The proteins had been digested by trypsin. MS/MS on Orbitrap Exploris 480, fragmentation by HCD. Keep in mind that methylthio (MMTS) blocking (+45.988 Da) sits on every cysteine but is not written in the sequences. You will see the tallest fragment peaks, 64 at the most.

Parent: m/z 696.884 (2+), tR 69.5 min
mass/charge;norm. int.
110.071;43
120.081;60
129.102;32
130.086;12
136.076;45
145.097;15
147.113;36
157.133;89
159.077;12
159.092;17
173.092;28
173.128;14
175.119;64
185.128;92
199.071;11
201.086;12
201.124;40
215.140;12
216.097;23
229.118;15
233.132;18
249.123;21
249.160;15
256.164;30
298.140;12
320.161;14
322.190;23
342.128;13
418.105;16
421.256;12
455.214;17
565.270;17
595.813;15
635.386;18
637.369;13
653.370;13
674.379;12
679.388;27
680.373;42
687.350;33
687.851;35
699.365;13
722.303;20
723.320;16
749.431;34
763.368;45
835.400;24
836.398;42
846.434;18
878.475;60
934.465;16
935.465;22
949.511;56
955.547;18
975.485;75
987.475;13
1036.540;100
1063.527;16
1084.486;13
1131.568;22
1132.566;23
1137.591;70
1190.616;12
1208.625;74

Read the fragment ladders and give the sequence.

Taking the precursor at m/z 696.884 with its charge of 2+, we get a neutral mass of 1391.753 Da.

y series | from C-terminus | start H2O + H+ (19.018):
y1 175.119: +156.101 = R
y2 322.190: +147.071 = F
y3 421.256: +99.066 = V
y5 635.386: +214.130 = a gap (could be L/I + T, in either order)
y6 749.431: +114.045 = N
y7 878.475: +129.044 = E
y8 949.511: +71.036 = A
y9 1036.540: +87.029 = S
y10 1137.591: +101.051 = T
y11 1208.625: +71.034 = A
Final y -> MH+: 184.14 = a gap (could be A + L/I, in either order)

Beginning at a proton (1.007), read the b ions from the N-terminus:
b2 185.128: +184.121 = a gap (could be A + L/I, in either order)
b3 256.164: +71.036 = A

Reading, N- to C-terminus: <gap 184.121>ATSAEN<gap 214.130>VFR (unresolved stretches are given as masses).

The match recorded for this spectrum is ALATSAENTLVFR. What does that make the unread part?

AL accounts for the 184.121 gap (calc. 184.121).
TL accounts for the 214.130 gap (calc. 214.132).
Peptide mass: 1391.741 Da (calculated).

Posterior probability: 90%
Fragment ions: 120.081 [immonium F]; 145.097 [internal AT-CO]; 157.133 [a2]; 159.077 [internal SA]; 173.092 [internal AT]; 175.119 [y1]; 185.128 [b2]; 201.086 [internal AE]; 215.140 [internal TL]; 216.097 [internal NT]; 256.164 [b3]; 322.190 [y2]; 421.256 [y3]; 595.813 [y11-H2O(2+)]; 635.386 [y5]; 749.431 [y6]; 878.475 [y7]; 949.511 [y8]; 1036.540 [y9]; 1137.591 [y10]; 1190.616 [y11-H2O]; 1208.625 [y11]